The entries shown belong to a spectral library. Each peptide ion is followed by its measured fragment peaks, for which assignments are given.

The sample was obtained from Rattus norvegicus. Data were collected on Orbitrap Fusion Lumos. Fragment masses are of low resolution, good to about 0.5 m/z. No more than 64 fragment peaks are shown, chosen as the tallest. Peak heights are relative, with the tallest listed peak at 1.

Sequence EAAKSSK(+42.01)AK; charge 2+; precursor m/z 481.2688
129.1 ... 1.000 y1-H2O
130.1 ... 0.428
145.1 ... 0.207
147.1 ... 0.410 y1
155.0 ... 0.557
171.1 ... 0.083
173.1 ... 0.719 a2
175.1 ... 0.189
182.2 ... 0.146
183.1 ... 0.521 b2-H2O
200.2 ... 0.134 y2-H2O
201.1 ... 0.323 b2
202.1 ... 0.174
226.1 ... 0.207
240.1 ... 0.125
241.1 ... 0.082
242.2 ... 0.206
244.1 ... 0.133 a3
254.1 ... 0.094 b3-H2O
257.1 ... 0.146
258.1 ... 0.153
262.1 ... 0.095
270.1 ... 0.088
275.2 ... 0.365
303.1 ... 0.193
304.2 ... 0.110
315.1 ... 0.206
328.1 ... 0.127
337.1 ... 0.303
339.2 ... 0.105
341.2 ... 0.081
345.8 ... 0.222 y6²⁺
355.2 ... 0.273
356.1 ... 0.108
361.2 ... 0.163
363.5 ... 0.096
372.4 ... 0.170
381.2 ... 0.161 y7²⁺
383.6 ... 0.091
388.2 ... 0.331 y3
398.1 ... 0.092
400.4 ... 0.105
416.3 ... 0.157
424.3 ... 0.096
426.1 ... 0.097
463.1 ... 0.115
464.1 ... 0.113
472.5 ... 0.189 p-H2O²⁺
485.3 ... 0.112
502.3 ... 0.240
503.0 ... 0.093
544.0 ... 0.098
562.2 ... 0.115 y5
589.3 ... 0.543
590.2 ... 0.300
673.4 ... 0.106 y6-NH3
690.4 ... 0.487 y6
691.3 ... 0.310
734.3 ... 0.230
743.4 ... 0.102 y7-H2O
744.4 ... 0.093
761.4 ... 0.362 y7
762.3 ... 0.156 y7 isotope
833.3 ... 0.101
Estimated probability: 0.90
Could also be: EAAK(+42.01)SSKAK (0.10)

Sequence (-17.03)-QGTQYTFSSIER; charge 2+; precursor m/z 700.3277
120.2 ... 0.235
129.1 ... 0.385
130.0 ... 0.242
135.9 ... 0.402 imm(Y)
147.0 ... 0.236
169.1 ... 0.207 b2
175.0 ... 0.625 y1
187.0 ... 0.201
203.1 ... 0.218
214.1 ... 0.232
226.1 ... 0.185
227.0 ... 0.172
230.1 ... 0.216
231.0 ... 0.279
233.2 ... 0.245
242.1 ... 0.187 a3
243.2 ... 0.168
244.1 ... 0.179
252.0 ... 0.211 b3-H2O
260.0 ... 0.198
269.1 ... 0.709
270.1 ... 0.416
287.1 ... 0.424 y2-NH3
296.0 ... 0.161
304.1 ... 0.172 y2
327.2 ... 0.166
358.0 ... 0.190
359.2 ... 0.311
370.2 ... 0.213 a4 or y6²⁺
371.2 ... 0.276
372.0 ... 0.227
380.1 ... 0.560 b4-H2O
385.2 ... 0.177
398.1 ... 0.434 b4
405.3 ... 0.183
417.1 ... 0.197 y3
418.1 ... 0.161
440.2 ... 0.164
456.2 ... 0.164
470.5 ... 0.198
487.1 ... 0.226 y4-NH3
498.1 ... 0.194
502.0 ... 0.188
504.2 ... 0.371 y4
509.1 ... 0.162
516.1 ... 0.226
518.3 ... 0.169
556.5 ... 0.246
561.1 ... 0.191 b5
579.0 ... 0.203
583.2 ... 0.242
591.3 ... 0.770 y5
592.1 ... 0.214 y5 isotope
644.2 ... 0.196 b6-H2O
738.2 ... 0.792 y6
739.3 ... 0.220 y6 isotope
763.0 ... 0.171
821.3 ... 0.190
839.3 ... 1.000 y7
840.3 ... 0.488 y7 isotope
873.4 ... 0.158
984.4 ... 0.250 y8-H2O
1002.4 ... 0.576 y8
1003.4 ... 0.286 y8 isotope
Estimated probability: 0.99

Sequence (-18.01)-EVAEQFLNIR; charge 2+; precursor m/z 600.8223
129.1 ... 0.357
130.1 ... 0.220
136.0 ... 0.418
147.0 ... 0.220
155.0 ... 0.179
169.0 ... 0.390
173.1 ... 0.175
175.1 ... 0.668 y1
183.2 ... 0.430 a2
184.1 ... 0.170
185.2 ... 0.208
186.1 ... 0.196
200.1 ... 0.318
201.1 ... 0.858
211.1 ... 0.230 b2
215.1 ... 0.186
226.1 ... 0.236
227.1 ... 0.178
228.1 ... 0.300
229.1 ... 0.195
240.1 ... 0.332
242.1 ... 0.228
243.0 ... 0.201
244.1 ... 0.311
245.1 ... 0.200
258.1 ... 0.389
261.1 ... 0.235
268.2 ... 0.257
270.1 ... 0.220
282.1 ... 0.469 b3
284.1 ... 0.182
288.2 ... 0.415 y2
313.2 ... 0.213
325.1 ... 0.486
326.2 ... 0.168
329.2 ... 0.354
332.1 ... 0.182
373.2 ... 0.299
374.1 ... 0.184
385.0 ... 0.207
386.2 ... 0.206
386.9 ... 0.423
402.2 ... 0.771 y3
410.3 ... 0.213
411.3 ... 0.219 b4
438.2 ... 0.186
440.3 ... 0.187
442.2 ... 0.200
443.1 ... 0.180
460.1 ... 0.192
488.1 ... 0.213
515.2 ... 0.886 y4
526.2 ... 0.211
555.3 ... 0.190
573.2 ... 0.325
583.3 ... 0.328
662.4 ... 1.000 y5
663.3 ... 0.257 y5 isotope
773.4 ... 0.348
790.4 ... 0.799 y6
791.5 ... 0.262 y6 isotope
901.5 ... 0.200 y7-H2O
902.4 ... 0.185
919.4 ... 0.217 y7
Estimated probability: 0.99

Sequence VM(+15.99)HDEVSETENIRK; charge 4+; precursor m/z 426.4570
129.1 ... 0.695 y1-H2O
130.1 ... 0.606
147.1 ... 0.427 y1
157.1 ... 0.358
166.1 ... 0.374
167.0 ... 0.399
175.0 ... 0.558
183.1 ... 0.713
185.0 ... 0.563
189.1 ... 0.568
195.1 ... 0.328
201.1 ... 0.370
217.1 ... 0.517
221.0 ... 0.349
241.1 ... 0.303
251.0 ... 0.320
253.1 ... 0.775
272.1 ... 0.448
285.1 ... 0.400 y2-H2O
286.1 ... 0.322
294.1 ... 0.344
298.1 ... 0.361
300.4 ... 0.562
303.2 ... 0.421 y2
312.1 ... 0.313
314.3 ... 0.423
316.3 ... 0.305
333.1 ... 0.355
334.4 ... 0.395
336.0 ... 0.415
345.1 ... 0.473
346.3 ... 0.424
363.1 ... 0.315
364.1 ... 0.460
375.1 ... 0.344
380.7 ... 0.500
381.9 ... 0.780
383.3 ... 0.332
384.2 ... 0.326
385.2 ... 0.322
386.2 ... 0.320
399.1 ... 0.569
402.2 ... 0.640
408.1 ... 0.303
409.1 ... 0.455
416.2 ... 0.364 y3
435.2 ... 0.320
436.3 ... 0.334
461.1 ... 0.722
465.1 ... 0.316
481.1 ... 0.302
499.1 ... 0.381 b4
513.2 ... 0.556
529.1 ... 0.335
530.2 ... 1.000 y4
531.2 ... 0.616
628.2 ... 0.787 b5
632.2 ... 0.322
642.3 ... 0.314
659.3 ... 0.513 y5
704.2 ... 0.371
743.2 ... 0.325
760.3 ... 0.632 y6
761.3 ... 0.356 y6 isotope
Estimated probability: 0.99

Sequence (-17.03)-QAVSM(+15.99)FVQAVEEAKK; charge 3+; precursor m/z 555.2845
129.1 ... 0.321 y1-H2O
130.1 ... 0.123
136.0 ... 0.152
141.0 ... 0.143
143.1 ... 0.166
147.1 ... 0.136 y1
153.1 ... 0.104
154.1 ... 0.173
155.0 ... 0.177 a2
157.0 ... 0.109
169.1 ... 0.181
171.1 ... 0.124
175.1 ... 0.099
183.1 ... 0.119 b2
185.2 ... 0.109
198.2 ... 0.146
200.1 ... 0.190
219.1 ... 0.177
226.1 ... 0.840
235.1 ... 0.259
254.1 ... 0.277 a3
267.1 ... 0.106
275.2 ... 0.119 y2
282.1 ... 0.129 b3
297.1 ... 0.136
324.2 ... 0.227
330.1 ... 0.119
346.3 ... 0.158 y3
351.1 ... 0.132 b4-H2O
359.7 ... 0.141
364.1 ... 0.114
372.8 ... 0.113 b7-H2O²⁺
381.3 ... 0.131
382.1 ... 0.293
394.3 ... 0.243
408.1 ... 0.101
436.7 ... 0.108
443.2 ... 0.177
453.3 ... 0.156
475.3 ... 0.152 y4
481.2 ... 0.134 b9²⁺
498.2 ... 0.135 b5-H2O
507.7 ... 0.293
519.4 ... 0.126
550.2 ... 0.098
604.2 ... 0.247 y5
605.2 ... 0.139
647.4 ... 0.243
690.4 ... 0.439
703.3 ... 0.154 y6
718.3 ... 0.492
774.4 ... 0.318 y7
775.4 ... 0.111 y7 isotope
858.4 ... 0.830
884.4 ... 0.103
885.4 ... 0.189
886.4 ... 1.000
887.4 ... 0.097
902.4 ... 0.263 y8
903.5 ... 0.122 y8 isotope
917.4 ... 0.117
1001.4 ... 0.118 y9
1148.6 ... 0.153 y10
1149.6 ... 0.101 y10 isotope
Estimated probability: 0.99

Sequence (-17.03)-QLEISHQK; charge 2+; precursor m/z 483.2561
129.1 ... 0.329 y1-H2O
130.1 ... 0.186
136.0 ... 0.072
141.1 ... 0.071
147.1 ... 0.180 y1
155.1 ... 0.078
157.1 ... 0.074
166.1 ... 0.055
173.1 ... 0.088
175.1 ... 0.061
183.1 ... 0.072
187.1 ... 0.052
197.1 ... 1.000 a2
198.1 ... 0.108
201.2 ... 0.087
207.1 ... 0.072 b2-H2O
215.2 ... 0.142
225.1 ... 0.597 b2
226.1 ... 0.136
235.1 ... 0.055
239.2 ... 0.069
240.1 ... 0.111
249.2 ... 0.074
251.1 ... 0.063
254.1 ... 0.123
257.2 ... 0.218 y2-H2O
258.1 ... 0.326 y2-NH3
266.1 ... 0.150
267.1 ... 0.051
275.2 ... 0.247 y2
276.2 ... 0.055
284.1 ... 0.071
307.0 ... 0.065
310.2 ... 0.052
320.1 ... 0.053
326.2 ... 0.086 a3
338.2 ... 0.073
353.1 ... 0.262
354.1 ... 0.221 b3
355.1 ... 0.098
362.3 ... 0.178
371.2 ... 0.082 y6²⁺
377.2 ... 0.079
380.1 ... 0.059
408.1 ... 0.150
412.2 ... 0.214 y3
421.2 ... 0.118
449.2 ... 0.059 b4-H2O
464.2 ... 0.060
466.2 ... 0.115
467.2 ... 0.076 b4
479.3 ... 0.088
499.2 ... 0.605 y4
500.3 ... 0.161 y4 isotope
507.3 ... 0.073
577.3 ... 0.077
592.3 ... 0.072
595.3 ... 0.085 y5-NH3
612.3 ... 0.245 y5
613.3 ... 0.098 y5 isotope
621.2 ... 0.053
623.2 ... 0.054
723.3 ... 0.100 y6-H2O
741.3 ... 0.102 y6
Estimated probability: 0.99